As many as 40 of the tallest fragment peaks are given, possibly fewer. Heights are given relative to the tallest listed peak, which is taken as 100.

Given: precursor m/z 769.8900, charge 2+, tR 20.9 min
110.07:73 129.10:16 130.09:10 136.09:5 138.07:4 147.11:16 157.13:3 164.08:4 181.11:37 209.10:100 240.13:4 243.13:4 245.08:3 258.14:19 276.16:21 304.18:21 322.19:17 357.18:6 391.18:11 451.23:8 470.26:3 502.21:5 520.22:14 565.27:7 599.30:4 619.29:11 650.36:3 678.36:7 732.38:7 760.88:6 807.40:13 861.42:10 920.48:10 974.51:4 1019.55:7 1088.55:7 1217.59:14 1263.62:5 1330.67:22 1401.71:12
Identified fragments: 147.11 = y1, 276.16 = y2, 391.18 = y3, 520.22 = y4, 619.29 = y5, 732.38 = y6, 861.42 = y7, 974.51 = y8, 1088.55 = y9, 1217.59 = y10, 1330.67 = y11, 1401.71 = y12, 209.10 = b2, 322.19 = b3, 451.23 = b4, 565.27 = b5, 678.36 = b6, 807.40 = b7, 920.48 = b8, 1019.55 = b9, 1263.62 = b11, 129.10 = y1-H2O, 130.09 = y1-NH3, 258.14 = y2-H2O, 502.21 = y4-H2O, 304.18 = b3-H2O, 181.11 = a2, 650.36 = a6, 760.88 = p-H2O++, 243.13 = internal IE, 245.08 = internal ED, 357.18 = internal IEN, 470.26 = internal IENI, 110.07 = immonium H
Proposed peptide: HAIENIELVEDEK
Confidence in the match: secure
Elemental formula: C66H107N17O25
Monoisotopic mass: 1537.7624 Da
Backbone bonds with an ion: 12 of 12
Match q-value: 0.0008
Protein match: Pyruvate flavodoxin/ferredoxin oxidoreductase domain protein (Cthe_2392, A3DI15)
Organism: Acetivibrio thermocellus
Measured neutral mass: 1537.765 Da
Stretches of unproven order: none

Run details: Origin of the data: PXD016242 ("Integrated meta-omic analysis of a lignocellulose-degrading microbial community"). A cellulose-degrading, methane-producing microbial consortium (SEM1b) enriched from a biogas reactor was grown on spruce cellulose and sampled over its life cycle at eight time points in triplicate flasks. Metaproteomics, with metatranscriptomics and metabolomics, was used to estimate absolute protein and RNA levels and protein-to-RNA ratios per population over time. Experimental condition: organism: SEM1b microbial consortium (Ruminiclostridium thermocellum, Coprothermobacter proteolyticus, Methanothermobacter thermautotrophicus and others); material: cells from culture; medium: spruce cellulose medium; time: 38 h. Digested with trypsin. The instrument in this experiment was Q Exactive; ions were fragmented by HCD.